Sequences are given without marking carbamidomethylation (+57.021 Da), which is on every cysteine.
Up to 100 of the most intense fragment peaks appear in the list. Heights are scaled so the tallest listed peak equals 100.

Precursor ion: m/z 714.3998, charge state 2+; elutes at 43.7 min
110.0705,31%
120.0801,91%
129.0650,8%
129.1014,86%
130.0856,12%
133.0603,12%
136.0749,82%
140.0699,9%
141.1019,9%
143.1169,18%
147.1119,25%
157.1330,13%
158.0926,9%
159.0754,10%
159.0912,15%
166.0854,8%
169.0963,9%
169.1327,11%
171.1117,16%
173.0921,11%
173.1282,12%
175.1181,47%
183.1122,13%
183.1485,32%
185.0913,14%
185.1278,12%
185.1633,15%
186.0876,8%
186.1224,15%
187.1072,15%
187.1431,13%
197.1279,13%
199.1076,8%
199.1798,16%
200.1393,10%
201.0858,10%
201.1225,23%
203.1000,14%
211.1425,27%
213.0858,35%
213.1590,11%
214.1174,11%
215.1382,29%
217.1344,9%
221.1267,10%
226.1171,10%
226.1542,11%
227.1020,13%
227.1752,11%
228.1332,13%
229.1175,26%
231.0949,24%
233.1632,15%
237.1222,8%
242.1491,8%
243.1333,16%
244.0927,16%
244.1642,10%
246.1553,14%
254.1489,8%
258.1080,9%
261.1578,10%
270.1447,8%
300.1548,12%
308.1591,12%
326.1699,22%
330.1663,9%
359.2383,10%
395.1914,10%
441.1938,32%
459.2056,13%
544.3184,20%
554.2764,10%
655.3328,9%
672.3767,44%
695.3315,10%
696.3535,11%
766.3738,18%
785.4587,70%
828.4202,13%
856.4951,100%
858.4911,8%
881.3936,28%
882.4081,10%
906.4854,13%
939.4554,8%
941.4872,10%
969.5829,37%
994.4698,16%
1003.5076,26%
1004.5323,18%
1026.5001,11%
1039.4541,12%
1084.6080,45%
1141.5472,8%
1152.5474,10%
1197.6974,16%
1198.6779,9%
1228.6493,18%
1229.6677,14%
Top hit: ETLDLALQNALAR (0.99)
Molecular formula: C61H106N18O21
Monoisotopic mass: 1426.7780 Da
Precursor mass error: +4.9 ppm
Share of listed intensity explained: 31%
Bond coverage: 10 of 12
Measured neutral mass: 1426.785 Da
Interpreted peaks:
158.0926: y1-NH3
175.1181: y1
203.1000: a2
213.0858: b2-H2O
231.0949: b2
246.1553: y2
300.1548: int. DLA
326.1699: b3-H2O
330.1663: int. TLD
359.2383: y3
441.1938: b4-H2O
459.2056: b4
544.3184: y5
554.2764: b5-H2O
672.3767: y6
785.4587: y7
856.4951: y8
969.5829: y9
1084.6080: y10
1197.6974: y11

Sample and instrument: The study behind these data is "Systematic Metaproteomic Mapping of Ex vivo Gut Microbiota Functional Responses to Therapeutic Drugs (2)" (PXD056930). Conditions of this sample: organism: human gut metagenome; material: feces (ex vivo cultured gut microbiota). Peptides were produced with trypsin as the protease. MS/MS on Orbitrap Exploris 480, fragmentation by HCD.